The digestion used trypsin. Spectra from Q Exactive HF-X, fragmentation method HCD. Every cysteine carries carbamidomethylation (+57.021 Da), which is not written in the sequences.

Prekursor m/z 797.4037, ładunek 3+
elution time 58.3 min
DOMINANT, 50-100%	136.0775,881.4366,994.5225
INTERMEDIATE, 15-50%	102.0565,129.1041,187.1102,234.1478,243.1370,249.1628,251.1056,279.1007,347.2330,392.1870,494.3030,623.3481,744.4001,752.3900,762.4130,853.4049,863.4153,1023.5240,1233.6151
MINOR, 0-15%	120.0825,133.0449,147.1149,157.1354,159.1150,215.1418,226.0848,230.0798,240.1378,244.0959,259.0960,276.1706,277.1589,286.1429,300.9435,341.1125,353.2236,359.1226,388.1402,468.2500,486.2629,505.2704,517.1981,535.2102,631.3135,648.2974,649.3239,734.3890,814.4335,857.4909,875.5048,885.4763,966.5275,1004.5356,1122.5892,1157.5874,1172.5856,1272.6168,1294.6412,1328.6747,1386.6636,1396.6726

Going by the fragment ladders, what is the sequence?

The neutral mass is 2389.189 Da for the 3+ precursor at m/z 797.4037.

Starting from water plus a proton (19.018), the y series reads from the C-terminus:
y1 147.1149: +128.0971 = K
y2 234.1478: +87.0329 = S
y3 347.2330: +113.0852 = L/I
y4 494.3030: +147.0700 = F
y5 623.3481: +129.0451 = E
y6 752.3900: +129.0419 = E
y7 881.4366: +129.0466 = E
y8 994.5225: +113.0859 = L/I
y9 1157.5874: +163.0649 = Y
y10 1272.6168: +115.0294 = D
y11 1386.6636: +114.0468 = N
Remaining mass between the last y ion and MH+: 1003.53 = unidentified residues

b ions in order from the N-terminus, measured from a proton (1.007):
b ion 486.2629: +485.2556 = unidentified residues
b ion 649.3239: +163.0610 = Y
b ion 762.4130: +113.0891 = L/I
b ion 875.5048: +113.0918 = L/I
b ion 1004.5356: +129.0308 = E
b ion 1233.6151: +229.0795 = a gap that may be D + N (this step gives no order)
b ion 1396.6726: +163.0575 = Y

Combined: (485.2556 Da)YLLENDYLEEEFLSK. These steps give only the mass of each gap. L = Leu or Ile.

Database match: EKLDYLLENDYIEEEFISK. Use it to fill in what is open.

- EKLD: calculated 485.249, observed 485.2556
Calculated mass 2389.158 Da; observed 2389.189 Da.

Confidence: 99%
Fragment matches:
102.0565 → a1
120.0825 → imm(F)
129.1041 → y1-H2O
136.0775 → imm(Y)
147.1149 → y1
215.1418 → LE-CO internal
226.0848 → EN-H2O internal
230.0798 → ND internal
234.1478 → y2
240.1378 → b2-H2O
243.1370 → LE internal
244.0959 → EN internal
249.1628 → YL-CO internal
251.1056 → DY-CO internal
259.0960 → EE internal
277.1589 → YL internal
279.1007 → DY internal
341.1125 → END-H2O internal
347.2330 → y3
353.2236 → b3-H2O
359.1226 → END internal
388.1402 → EEE internal
392.1870 → LDY internal
468.2500 → b4-H2O
486.2629 → b4
494.3030 → y4
505.2704 → LDYL internal
535.2102 → EEEF internal
623.3481 → y5
631.3135 → b5-H2O
649.3239 → b5
744.4001 → b6-H2O
752.3900 → y6
762.4130 → b6
857.4909 → b7-H2O
875.5048 → b7
881.4366 → y7
994.5225 → y8
1004.5356 → b8
1157.5874 → y9
1233.6151 → b10
1272.6168 → y10
1386.6636 → y11
1396.6726 → b11